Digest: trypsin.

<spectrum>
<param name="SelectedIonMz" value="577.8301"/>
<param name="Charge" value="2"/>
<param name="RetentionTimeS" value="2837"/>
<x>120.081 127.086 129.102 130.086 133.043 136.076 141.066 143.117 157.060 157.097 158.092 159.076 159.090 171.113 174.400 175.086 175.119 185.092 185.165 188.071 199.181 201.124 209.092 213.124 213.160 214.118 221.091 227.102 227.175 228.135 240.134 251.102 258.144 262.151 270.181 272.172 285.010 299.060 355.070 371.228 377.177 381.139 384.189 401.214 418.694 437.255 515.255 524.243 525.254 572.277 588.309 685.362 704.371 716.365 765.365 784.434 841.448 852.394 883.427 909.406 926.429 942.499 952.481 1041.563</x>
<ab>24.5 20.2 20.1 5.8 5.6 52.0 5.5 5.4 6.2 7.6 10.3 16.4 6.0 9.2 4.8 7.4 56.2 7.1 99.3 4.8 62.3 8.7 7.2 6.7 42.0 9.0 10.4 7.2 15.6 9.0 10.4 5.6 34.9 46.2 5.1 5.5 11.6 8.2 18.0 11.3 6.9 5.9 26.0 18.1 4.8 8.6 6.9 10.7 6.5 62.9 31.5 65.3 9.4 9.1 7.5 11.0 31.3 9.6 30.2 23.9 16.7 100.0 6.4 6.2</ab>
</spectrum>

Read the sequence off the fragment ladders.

At charge 2+, a precursor m/z of 577.8301 gives a neutral mass of 1153.646 Da.

y ladder from the C-terminus, baseline water + proton = 19.018:
y1 175.119: +156.101 = R
y3 401.214: +226.095 = maybe E + P; order not shown
y4 515.255: +114.041 = N
y5 572.277: +57.022 = G
y6 685.362: +113.085 = L/I
y7 784.434: +99.072 = V
y8 841.448: +57.014 = G
y9 942.499: +101.051 = T
y10 1041.563: +99.064 = V
Taking the last y ion from MH+ leaves 113.09 = L/I

Starting from a proton (1.007), the b series reads from the N-terminus:
b2 213.160: +212.153 = maybe L/I + V; order not shown
b4 371.228: +158.068 = maybe A + S, or G + T; order not shown

From these steps alone: LVTGVLGN[226.095 Da]R. Mass does not tell L from I, so L stands for either.

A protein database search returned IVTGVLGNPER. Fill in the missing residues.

226.095: PE, 226.095 by calculation
Calculated mass 1153.646 Da; observed 1153.646 Da.

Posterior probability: 99%
Annotation: 942.499: y9, 185.165: a2, 685.362: y6, 572.277: y5, 175.119: y1, 213.160: b2, 258.144: internal-VTG, 841.448: y8, 384.189: y3-NH3, 129.102: internal-GV-CO, 401.214: y3, 159.076: internal-TG, 371.228: b4, 784.434: y7, 240.134: internal-VTG-H2O, 158.092: y1-NH3, 171.113: internal-LG, 201.124: internal-VT, 157.097: internal-GV, 227.102: internal-PE, 209.092: internal-PE-H2O, 515.255: y4, 1041.563: y10, 141.066: internal-TG-H2O, 143.117: internal-LG-CO, 270.181: internal-GVL